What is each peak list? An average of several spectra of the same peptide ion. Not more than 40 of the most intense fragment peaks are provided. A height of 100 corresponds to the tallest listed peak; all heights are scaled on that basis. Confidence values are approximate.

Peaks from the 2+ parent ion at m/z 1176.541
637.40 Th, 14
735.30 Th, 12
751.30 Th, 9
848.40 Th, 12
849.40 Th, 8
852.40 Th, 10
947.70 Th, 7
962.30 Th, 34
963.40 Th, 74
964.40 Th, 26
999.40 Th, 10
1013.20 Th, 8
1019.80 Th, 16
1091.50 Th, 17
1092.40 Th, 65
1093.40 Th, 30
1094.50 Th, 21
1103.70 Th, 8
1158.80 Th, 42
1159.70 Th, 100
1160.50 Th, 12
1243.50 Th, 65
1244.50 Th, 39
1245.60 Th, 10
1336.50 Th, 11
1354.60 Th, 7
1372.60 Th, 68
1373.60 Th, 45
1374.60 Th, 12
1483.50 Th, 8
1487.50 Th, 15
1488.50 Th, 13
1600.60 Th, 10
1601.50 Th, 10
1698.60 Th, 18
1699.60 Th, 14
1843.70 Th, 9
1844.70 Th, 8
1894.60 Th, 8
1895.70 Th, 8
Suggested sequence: QWGHNELDEPFFTNPVMYK
Match confidence: very high
Not ruled out: none
Modifications: none; Explained intensity: 76%; Bond coverage: 10 of 18; Taxon: Rattus norvegicus
Fragment annotation: y5 (637.40) | y6 (751.30) | y7 (852.40) | y8 (999.40) | y10 (1243.50) | y11 (1372.60) | y12 (1487.50) | y13 (1600.60) | y15 (1843.70) | y17++ (1019.80) | y11-H2O (1354.60) | b7-NH3 (848.40) | b8-H2O (962.30) | b8-NH3 (963.40) | b9-H2O (1091.50) | b9-NH3 (1092.40) | b11-NH3 (1336.50) | b12-NH3 (1483.50) | b14-NH3 (1698.60) | b16-NH3 (1894.60) | b6-NH3 or y12-H2O++ (735.30) | y18-H2O++ or b18++ (1103.70) | b7-NH3 M+1 (849.40) | b8-NH3 M+1 (964.40) | b9-NH3 M+1 (1093.40) | y10 M+1 (1244.50) | y11 M+1 (1373.60) | y12 M+1 (1488.50) | b14-NH3 M+1 (1699.60) | y15 M+1 (1844.70) | b16-NH3 M+1 (1895.70)

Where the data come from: Organism of origin: Rattus norvegicus. Peptide fragmentation: CID. Fragment m/z values are accurate only to about 0.5.